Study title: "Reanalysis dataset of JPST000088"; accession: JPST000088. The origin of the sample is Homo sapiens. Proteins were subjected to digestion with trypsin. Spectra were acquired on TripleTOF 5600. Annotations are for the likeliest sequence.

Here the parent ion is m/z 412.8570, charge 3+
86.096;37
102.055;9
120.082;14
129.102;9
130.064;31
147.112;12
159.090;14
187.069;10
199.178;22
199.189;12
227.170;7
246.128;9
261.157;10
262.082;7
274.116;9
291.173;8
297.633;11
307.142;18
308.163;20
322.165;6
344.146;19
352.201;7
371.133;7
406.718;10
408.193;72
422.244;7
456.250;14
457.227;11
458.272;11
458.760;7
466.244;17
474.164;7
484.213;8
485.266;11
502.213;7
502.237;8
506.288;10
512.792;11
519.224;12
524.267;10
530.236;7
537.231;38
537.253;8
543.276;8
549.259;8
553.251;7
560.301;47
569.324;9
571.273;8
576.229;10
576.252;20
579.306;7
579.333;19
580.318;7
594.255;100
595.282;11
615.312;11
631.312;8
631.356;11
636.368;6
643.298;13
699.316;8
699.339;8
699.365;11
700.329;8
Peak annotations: y1 +K = 147.112, y2 +C(cam) = 307.142, y3 +T = 408.193, y4 +E = 537.231, y5 +G = 594.255, y5^2 = 297.633, b4 = 457.227, b5 +W = 643.298, b6 +G = 700.329, y1-H2O = 129.102, y4-H2O = 519.224, y5-H2O = 576.252, a2 = 199.178, a5 = 615.312, int(GE) = 187.069, int(TC(cam)) = 262.082, int(LDD) = 344.146, imm. L/I = 86.096, imm. E = 102.055, imm. W = 159.090
Putative IDs:
- ILDDWGETC(cam)K [confident]
Modified residues: carbamidomethylation on C9; Formula: C53H81N13O19S; Calculated mass: 1235.5492 Da; Precursor mass error: -0.1 ppm; Share of listed intensity explained: 48%; Cleavages seen: 6 of 9; Protein match: Mesencephalic astrocyte-derived neurotrophic factor (MANF, P55145); Taxon: Homo sapiens